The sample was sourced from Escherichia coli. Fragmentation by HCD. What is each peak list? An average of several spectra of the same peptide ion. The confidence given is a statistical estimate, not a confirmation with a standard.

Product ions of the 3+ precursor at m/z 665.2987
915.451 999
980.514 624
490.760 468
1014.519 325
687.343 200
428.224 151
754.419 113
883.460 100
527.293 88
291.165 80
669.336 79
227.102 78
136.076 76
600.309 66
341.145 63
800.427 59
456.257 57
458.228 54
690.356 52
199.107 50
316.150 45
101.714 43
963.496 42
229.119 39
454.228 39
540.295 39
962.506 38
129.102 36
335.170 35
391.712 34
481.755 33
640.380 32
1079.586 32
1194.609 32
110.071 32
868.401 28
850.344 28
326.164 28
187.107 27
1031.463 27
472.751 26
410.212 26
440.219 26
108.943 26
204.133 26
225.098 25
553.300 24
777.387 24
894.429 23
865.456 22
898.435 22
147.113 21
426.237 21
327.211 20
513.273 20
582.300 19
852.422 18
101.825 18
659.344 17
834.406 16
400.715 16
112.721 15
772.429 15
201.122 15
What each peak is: immonium H (110.071) | y(1)-H2O+ (129.102) | immonium Y (136.076) | y(1)+ (147.113) | a(2)+ (225.098) | b(4)-H2O++ (227.102) | b(7)+ (850.344) | y(7)+ (868.401) | y(8)+ (1031.463)
Possible identities:
1. N[Deamidated]HFASEYIYN[Deamidated]AYKDEK, probability 90%
Molecular formula: C91H124N20O31
Monoisotopic mass: 1992.8741 Da
Explained intensity: 7%
Protein: Bifunctional aldehyde-alcohol dehydrogenase AdhE (adhE, P0A9Q7)
Protein positions: 69-84
Organism: Escherichia coli